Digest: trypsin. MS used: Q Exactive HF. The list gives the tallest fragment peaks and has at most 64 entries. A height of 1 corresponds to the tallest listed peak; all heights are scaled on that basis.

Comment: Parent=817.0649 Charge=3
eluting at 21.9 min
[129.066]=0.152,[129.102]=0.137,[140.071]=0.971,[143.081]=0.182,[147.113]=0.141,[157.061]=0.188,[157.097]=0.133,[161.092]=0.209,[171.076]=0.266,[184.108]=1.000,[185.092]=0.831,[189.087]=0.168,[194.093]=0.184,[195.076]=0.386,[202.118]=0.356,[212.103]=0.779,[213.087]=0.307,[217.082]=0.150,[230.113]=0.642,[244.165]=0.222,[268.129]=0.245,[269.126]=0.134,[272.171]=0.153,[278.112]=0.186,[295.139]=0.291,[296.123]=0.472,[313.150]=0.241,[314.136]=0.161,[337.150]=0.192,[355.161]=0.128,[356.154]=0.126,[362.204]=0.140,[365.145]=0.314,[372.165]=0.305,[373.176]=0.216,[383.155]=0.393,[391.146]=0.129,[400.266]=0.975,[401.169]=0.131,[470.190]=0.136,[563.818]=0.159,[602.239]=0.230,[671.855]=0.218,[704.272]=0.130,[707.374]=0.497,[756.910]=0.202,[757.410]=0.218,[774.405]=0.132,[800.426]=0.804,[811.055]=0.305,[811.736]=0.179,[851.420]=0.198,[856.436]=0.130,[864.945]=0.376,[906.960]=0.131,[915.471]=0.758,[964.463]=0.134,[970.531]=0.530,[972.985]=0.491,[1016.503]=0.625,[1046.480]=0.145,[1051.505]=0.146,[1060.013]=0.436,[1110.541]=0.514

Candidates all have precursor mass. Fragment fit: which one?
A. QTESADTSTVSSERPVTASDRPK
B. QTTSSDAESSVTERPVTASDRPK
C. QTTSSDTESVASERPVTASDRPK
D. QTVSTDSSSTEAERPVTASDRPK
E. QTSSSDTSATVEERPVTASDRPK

QTTSSDTESVASERPVTASDRPK, labeled C. Count the b and y ions that match: 9 for A, 12 for B, 17 for C, 8 for D and 8 for E.

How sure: 0.99
Assignments: 400.266 = y3, 800.426 = y15^2+, 212.103 = b2-H2O, 915.471 = y17^2+, 230.113 = b2, 1016.503 = y19^2+, 970.531 = y9, 1110.541 = y21^2+, 707.374 = y13^2+, 972.985 = y18^2+, 1060.013 = y20^2+, 864.945 = y16^2+, 202.118 = a2, 213.087 = b2-NH3, 811.055 = precursor-H2O^3+, 171.076 = int. TS-H2O, 313.150 = b3-H2O, 602.239 = b6-H2O, 244.165 = y2, 671.855 = y12^2+, 757.410 = y14^2+ M+1, 161.092 = int. TS-CO, 756.910 = y14^2+, 189.087 = int. TS, 314.136 = b3-NH3, 563.818 = y10^2+, 217.082 = int. DT, 1051.505 = y20-NH3^2+, 147.113 = y1, 129.102 = y1-H2O, 964.463 = y18-NH3^2+, 774.405 = y7, 906.960 = y17-NH3^2+, 401.169 = b4-NH3, 704.272 = b7-NH3, 391.146 = int. TSSD